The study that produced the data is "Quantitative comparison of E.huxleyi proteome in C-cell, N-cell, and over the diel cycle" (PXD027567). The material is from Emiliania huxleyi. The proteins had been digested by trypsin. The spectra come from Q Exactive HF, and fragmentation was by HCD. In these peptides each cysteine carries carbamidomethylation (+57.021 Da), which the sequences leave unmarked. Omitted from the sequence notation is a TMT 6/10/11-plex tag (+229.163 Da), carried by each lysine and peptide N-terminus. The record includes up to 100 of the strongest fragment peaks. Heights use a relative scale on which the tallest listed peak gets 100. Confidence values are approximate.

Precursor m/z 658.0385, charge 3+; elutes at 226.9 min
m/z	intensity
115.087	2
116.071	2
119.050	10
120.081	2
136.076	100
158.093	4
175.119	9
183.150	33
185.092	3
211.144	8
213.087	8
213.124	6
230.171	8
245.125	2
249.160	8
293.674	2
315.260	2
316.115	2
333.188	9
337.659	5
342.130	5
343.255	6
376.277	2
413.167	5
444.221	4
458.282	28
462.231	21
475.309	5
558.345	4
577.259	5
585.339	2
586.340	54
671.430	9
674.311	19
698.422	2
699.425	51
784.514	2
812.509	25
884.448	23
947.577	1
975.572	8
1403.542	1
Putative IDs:
#1 LDQLIYIPLPDEASR (prob. 99%)
PTMs: only the fixed ones; Chemical formula: C87[13C]4H147N20[15N]O27; Calculated mass: 1971.0880 Da; Intensity explained: 92%; Order not shown by the fragments: P8-L9, A13-S14
Identified fragments: y1 = 175.119, y3 = 333.188, y4 = 462.231, y5 = 577.259, y6 = 674.311, y6++ = 337.659, y8 = 884.448, b1 = 343.255, b2 = 458.282, b3 = 586.340, b4 = 699.425, b5 = 812.509, b6 = 975.572, y1-NH3 = 158.093, y2-NH3 = 245.125, y4-H2O = 444.221, a1 = 315.260, a3 = 558.345, a4 = 671.430, a5 = 784.514, a6 = 947.577, internal-IP-CO = 183.150, internal-PD-CO = 185.092, internal-IP = 211.144, internal-PD = 213.087, internal-DEA = 316.115, internal-PDE = 342.130, internal-PDEA = 413.167, Imm-Y = 136.076, intact tag = 230.171